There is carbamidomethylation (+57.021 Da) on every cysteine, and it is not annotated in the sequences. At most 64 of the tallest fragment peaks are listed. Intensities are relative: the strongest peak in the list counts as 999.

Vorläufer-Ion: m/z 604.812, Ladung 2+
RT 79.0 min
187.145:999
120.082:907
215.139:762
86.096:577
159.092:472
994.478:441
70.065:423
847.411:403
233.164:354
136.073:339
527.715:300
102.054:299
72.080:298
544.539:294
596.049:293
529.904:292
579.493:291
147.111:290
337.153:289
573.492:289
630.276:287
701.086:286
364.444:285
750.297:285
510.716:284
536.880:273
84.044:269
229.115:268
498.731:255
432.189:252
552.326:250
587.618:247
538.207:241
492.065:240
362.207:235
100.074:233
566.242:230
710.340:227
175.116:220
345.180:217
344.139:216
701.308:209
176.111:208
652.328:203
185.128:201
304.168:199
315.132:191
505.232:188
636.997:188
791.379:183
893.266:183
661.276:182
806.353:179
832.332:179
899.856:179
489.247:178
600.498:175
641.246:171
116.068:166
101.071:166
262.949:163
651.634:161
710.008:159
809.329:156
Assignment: TLFSEIDDLR
Conf.: strong, 90%
Theoretical neutral mass: 1207.6085 Da; Matched intensity: 28%; Bonds covered: 3 of 9; From protein: Adenylosuccinate synthetase (purA, I3R3P6); Protein positions: 76-85; Protein's organism: Haloferax mediterranei
Interpreted peaks: 84.044 is E-H2O immonium, 86.096 is L/I immonium, 102.054 is E immonium, 120.082 is F immonium, 175.116 is y1+, 187.145 is a2+, 215.139 is b2+, 362.207 is b3+, 847.411 is y7+, 994.478 is y8+

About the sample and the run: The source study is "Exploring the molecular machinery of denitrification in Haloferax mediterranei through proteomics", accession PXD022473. Biological source: Haloferax mediterranei ATCC 33500. Sample details: strain: R-4 (ATCC 33500); material: membrane fraction (detergent micelles); genotype: wild type; treatment: anaerobic with 50 mM nitrate (denitrifying); time: 6 days anaerobic incubation; medium: 20% salt water with 0.5% yeast extract; extract: Triton X-100 solubilised membrane proteins; method: reversed-phase peptide LC, positive ESI QTOF, Auto MS/MS. Protease for the digest: trypsin. Fragmentation used: CID.